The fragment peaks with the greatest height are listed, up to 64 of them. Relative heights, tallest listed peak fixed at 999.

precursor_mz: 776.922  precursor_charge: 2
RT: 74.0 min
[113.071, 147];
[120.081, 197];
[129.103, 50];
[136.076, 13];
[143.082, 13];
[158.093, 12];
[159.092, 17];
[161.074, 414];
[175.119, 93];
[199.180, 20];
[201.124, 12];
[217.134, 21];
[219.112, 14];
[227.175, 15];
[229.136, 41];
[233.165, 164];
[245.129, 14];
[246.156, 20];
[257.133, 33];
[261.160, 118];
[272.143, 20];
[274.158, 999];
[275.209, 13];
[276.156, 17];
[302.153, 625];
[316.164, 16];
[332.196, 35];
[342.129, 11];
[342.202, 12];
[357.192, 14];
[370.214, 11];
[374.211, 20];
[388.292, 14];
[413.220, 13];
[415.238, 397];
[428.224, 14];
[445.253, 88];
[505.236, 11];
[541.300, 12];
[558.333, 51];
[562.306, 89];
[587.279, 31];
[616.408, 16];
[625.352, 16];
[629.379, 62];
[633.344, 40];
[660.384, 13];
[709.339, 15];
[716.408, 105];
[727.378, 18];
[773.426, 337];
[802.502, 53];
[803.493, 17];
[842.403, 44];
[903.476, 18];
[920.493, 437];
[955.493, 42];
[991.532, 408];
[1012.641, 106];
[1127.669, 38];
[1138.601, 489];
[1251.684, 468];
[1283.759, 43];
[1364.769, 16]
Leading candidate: [Carbamidomethyl]-MILFAFGSALAQAR - more likely than not, 80% / M[Carbamidomethyl]ILFAFGSALAQAR - less likely, 10%
Positional isomers that this scan does not fully resolve.
Annotated peaks (first sequence): imm(F) 120.081; y1-NH3 158.093; a1 161.074; y1 175.119; internal IL-CO 199.180; internal FA 219.112; internal IL 227.175; internal LF-CO 233.165; y2 246.156; internal LF 261.160; a2 274.158; b2 302.153; internal LFA 332.196; y3-NH3 357.192; y3 374.211; b3 415.238; y4-NH3 428.224; y4 445.253; y5 558.333; b4 562.306; y6 629.379; b5 633.344; y7 716.408; y8 773.426; y9-NH3 903.476; y9 920.493; y10 991.532; y11 1138.601; y12 1251.684; y13 1364.769

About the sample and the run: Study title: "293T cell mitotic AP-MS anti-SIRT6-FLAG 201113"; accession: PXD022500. Sample: Homo sapiens. The study asks how SIRT6 and the anaphase-promoting complex (APC/C) regulate each other during mitosis. HEK293T cells stably expressing FLAG-tagged SIRT6 or an empty vector were arrested in mitosis with paclitaxel, and anti-FLAG immunoprecipitates were analysed by affinity purification mass spectrometry to find SIRT6 interaction partners. Sample conditions: strain: HEK293T; material: cells; treatment: paclitaxel (mitotic arrest); time: mitosis; medium: DMEM with 10% fetal bovine serum; extract: anti-FLAG immunoprecipitation, in-gel digest. Peptides were generated by digestion with trypsin. Spectra were recorded on Q Exactive HF using HCD fragmentation.